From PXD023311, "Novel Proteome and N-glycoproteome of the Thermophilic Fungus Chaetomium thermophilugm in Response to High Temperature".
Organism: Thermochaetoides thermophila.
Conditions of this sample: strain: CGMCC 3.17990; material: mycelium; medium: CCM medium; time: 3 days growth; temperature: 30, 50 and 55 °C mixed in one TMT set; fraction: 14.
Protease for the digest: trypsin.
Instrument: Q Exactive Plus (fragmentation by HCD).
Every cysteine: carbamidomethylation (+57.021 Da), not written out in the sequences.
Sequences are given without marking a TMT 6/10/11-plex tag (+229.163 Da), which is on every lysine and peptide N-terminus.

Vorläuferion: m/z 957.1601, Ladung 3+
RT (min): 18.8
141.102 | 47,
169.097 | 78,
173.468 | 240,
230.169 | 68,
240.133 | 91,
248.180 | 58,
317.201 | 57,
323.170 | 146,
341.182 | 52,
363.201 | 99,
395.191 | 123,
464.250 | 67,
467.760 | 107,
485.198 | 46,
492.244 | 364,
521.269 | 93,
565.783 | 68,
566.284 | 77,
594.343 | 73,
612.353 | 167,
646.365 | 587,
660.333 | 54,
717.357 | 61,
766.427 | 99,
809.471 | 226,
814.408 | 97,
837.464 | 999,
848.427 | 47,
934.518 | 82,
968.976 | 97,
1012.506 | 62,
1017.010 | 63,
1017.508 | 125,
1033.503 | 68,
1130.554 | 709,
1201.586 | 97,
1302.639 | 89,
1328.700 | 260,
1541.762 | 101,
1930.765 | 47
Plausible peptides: {"SPPTPGAPPPAEPAATAPGQSDPVFQR": "probable"}
Elemental formula: C125[13C]4H198N33[15N]O40
Bond coverage: 12 of 26
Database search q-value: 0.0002
Order not shown by the fragments: P2-T4, P5-G6, P9-E12, P13-A15, G19-Q20, S21-D22, P23-R27
Identified fragments: y5 646.365; y7 848.427; y9 1033.503; y10 1130.554; y10^2 565.783; y11 1201.586; y12 1302.639; y15 1541.762; y20^2 1017.010; b1 317.201; b4 612.353; b6 766.427; b7 837.464; b8 934.518; b12 1328.700; b4-H2O 594.343; a7 809.471; internal-AP-CO 141.102; internal-AP 169.097; internal-PAA 240.133; internal-PGAP 323.170; internal-PAAT 341.182; internal-APPP 363.201; internal-PPAE 395.191; internal-PGQSD 485.198; internal-PPPAE 492.244; internal-PPTPGA 521.269; tag ion 230.169; y10^2 13C 566.284; y20^2 13C 1017.508